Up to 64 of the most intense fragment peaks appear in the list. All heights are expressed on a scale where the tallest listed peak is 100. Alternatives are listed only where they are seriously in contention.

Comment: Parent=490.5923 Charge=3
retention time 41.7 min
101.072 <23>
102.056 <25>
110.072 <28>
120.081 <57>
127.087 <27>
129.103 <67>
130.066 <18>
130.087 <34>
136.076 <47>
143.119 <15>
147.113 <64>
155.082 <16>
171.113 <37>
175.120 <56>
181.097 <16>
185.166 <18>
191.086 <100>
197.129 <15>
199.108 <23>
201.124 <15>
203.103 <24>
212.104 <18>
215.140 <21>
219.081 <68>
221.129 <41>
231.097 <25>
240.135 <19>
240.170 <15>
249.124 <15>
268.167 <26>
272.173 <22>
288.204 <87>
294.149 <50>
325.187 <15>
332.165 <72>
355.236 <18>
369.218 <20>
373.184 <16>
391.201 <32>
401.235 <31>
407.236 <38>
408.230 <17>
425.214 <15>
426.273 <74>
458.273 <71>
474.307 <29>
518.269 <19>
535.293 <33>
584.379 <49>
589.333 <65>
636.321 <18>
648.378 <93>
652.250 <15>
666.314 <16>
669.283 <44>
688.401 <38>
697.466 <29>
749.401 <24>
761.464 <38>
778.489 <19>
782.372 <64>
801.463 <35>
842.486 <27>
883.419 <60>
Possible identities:
  QHQM(+15.99)QLVDSIVR - 90%
Chemical formula: C61H104N20O20S
Share of listed intensity explained: 16%
Cleavages seen: 5 of 11
Protein: Nucleoprotein TPR (TPR, P12270)
Residues: 598-609
Organism: Homo sapiens
Order taken from the database: Q1-Q5, S9-V11
Peaks accounted for: 101.072 is a1; 110.072 is imm H; 175.120 is y1; 474.307 is y4; 589.333 is y5; 652.250 is b5-NH3; 669.283 is b5; 688.401 is y6; 782.372 is b6
Apparently also in the isolation window: M(+15.99)AILQIM(+15.99)K (2+, m/z 490.27): 147.113 is y1; 219.081 is b2; 294.149 is y2; 332.165 is b3; 407.236 is y3; 535.293 is y4; 648.378 is y5; 761.464 is y6

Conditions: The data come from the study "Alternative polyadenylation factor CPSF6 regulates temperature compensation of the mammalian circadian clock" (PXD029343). This one is from Homo sapiens. Conditions of this sample: strain: U-2 OS; material: cells. The enzyme used for digestion was trypsin. Instrument: Q Exactive HF; fragmentation: HCD.